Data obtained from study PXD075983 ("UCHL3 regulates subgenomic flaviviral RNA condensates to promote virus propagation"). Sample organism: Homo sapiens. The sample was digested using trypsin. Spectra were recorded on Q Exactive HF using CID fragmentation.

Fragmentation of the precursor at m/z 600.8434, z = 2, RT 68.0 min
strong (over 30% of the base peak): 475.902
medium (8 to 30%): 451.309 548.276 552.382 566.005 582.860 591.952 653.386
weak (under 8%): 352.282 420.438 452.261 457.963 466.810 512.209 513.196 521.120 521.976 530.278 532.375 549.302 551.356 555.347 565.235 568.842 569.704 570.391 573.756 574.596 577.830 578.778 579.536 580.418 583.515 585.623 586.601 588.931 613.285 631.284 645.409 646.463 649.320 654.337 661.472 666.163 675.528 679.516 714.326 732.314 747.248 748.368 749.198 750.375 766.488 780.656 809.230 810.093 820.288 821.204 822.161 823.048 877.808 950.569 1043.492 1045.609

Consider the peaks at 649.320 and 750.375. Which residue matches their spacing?
Here the gap is 101.055, a match for threonine (T) with its residue mass of 101.048.

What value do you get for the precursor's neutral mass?
(m/z − 1.00728) × 2 = 1199.672 Da.

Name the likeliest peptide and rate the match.
1. SYPSLTTK[TMTpro], secure

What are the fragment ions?
451.309: y1, 552.382: y2, 548.276: b5, 530.278: b5-H2O, 649.320: b6, 631.284: b6-H2O, 750.375: b7, 766.488: y4, 950.569: y6

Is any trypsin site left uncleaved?
No, none.

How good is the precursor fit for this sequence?
The deviation from the calculated m/z of 600.8434 is 0.0 ppm.

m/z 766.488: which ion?
m/z 766.488: y4, the last 4 residues (LTTK), charge 1+.